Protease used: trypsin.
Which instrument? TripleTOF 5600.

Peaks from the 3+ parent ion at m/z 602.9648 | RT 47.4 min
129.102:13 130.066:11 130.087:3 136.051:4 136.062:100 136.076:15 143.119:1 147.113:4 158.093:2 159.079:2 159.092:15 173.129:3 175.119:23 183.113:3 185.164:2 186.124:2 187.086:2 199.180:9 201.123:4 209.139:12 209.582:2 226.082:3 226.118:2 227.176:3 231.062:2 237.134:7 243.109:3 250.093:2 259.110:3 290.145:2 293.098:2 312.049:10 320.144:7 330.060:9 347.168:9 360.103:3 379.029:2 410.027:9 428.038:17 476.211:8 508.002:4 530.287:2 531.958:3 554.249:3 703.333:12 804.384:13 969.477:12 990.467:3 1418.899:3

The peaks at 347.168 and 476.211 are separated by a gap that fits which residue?
Delta = 129.043; match: glutamate (E) (residue mass 129.043).

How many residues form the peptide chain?
Its length is 15 residues.

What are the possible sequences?
LIGQNQYWTVQEGDR (very high)

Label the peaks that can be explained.
imm Y 136.08
y1-NH3 158.09
imm W 159.09
y1 175.12
a2 199.18
b2 227.18
y2 290.15
y3 347.17
y4 476.21
y6 703.33
y7 804.38
y8 990.47